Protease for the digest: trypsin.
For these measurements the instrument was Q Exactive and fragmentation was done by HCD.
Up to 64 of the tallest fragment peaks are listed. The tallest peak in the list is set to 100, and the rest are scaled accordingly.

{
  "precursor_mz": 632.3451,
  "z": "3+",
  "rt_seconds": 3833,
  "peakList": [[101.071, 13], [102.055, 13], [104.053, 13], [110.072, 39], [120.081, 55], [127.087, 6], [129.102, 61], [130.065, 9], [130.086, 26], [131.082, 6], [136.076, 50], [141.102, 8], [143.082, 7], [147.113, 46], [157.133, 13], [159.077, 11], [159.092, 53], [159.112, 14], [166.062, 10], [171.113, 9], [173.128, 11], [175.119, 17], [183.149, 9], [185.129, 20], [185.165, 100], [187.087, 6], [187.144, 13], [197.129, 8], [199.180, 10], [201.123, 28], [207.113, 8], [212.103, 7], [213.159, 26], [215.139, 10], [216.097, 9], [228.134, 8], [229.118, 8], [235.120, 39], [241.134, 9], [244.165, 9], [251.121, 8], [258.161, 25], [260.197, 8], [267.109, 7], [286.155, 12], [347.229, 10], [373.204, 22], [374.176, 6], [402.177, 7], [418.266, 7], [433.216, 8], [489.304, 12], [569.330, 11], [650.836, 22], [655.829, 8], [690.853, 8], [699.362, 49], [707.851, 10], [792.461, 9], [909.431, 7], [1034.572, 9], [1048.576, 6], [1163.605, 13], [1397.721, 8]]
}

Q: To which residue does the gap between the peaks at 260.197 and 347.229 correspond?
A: Gap of 87.032 observed, consistent with residue mass 87.032 for serine (S).

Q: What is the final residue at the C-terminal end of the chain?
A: Lysine (K)

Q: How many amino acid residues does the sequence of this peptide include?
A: The peptide has 17 residues.

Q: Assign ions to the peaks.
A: 147.11 -> y1, 260.20 -> y2, 347.23 -> y3, 418.27 -> y4, 489.30 -> y5, 792.46 -> y8, 1034.57 -> y10, 1163.61 -> y11, 650.84 -> y12^2, 1397.72 -> y13, 699.36 -> y13^2, 213.16 -> b2, 129.10 -> y1-18, 130.09 -> y1-17, 201.12 -> y4-17^2, 690.85 -> y13-17^2, 185.17 -> a2, 131.08 -> int AS-28, 143.08 -> int AA, 159.08 -> int AS, 171.11 -> int VA, 197.13 -> int VP, 235.12 -> int PH, 258.16 -> int VW-28, 267.11 -> int HE, 286.16 -> int VW, 101.07 -> imm. Q, 102.06 -> imm. E, 110.07 -> imm. H, 120.08 -> imm. F, 159.09 -> imm. W

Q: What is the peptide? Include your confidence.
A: LVWVPHENQGFVAASIK
ID confidence: very high

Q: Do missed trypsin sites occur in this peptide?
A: Zero missed sites.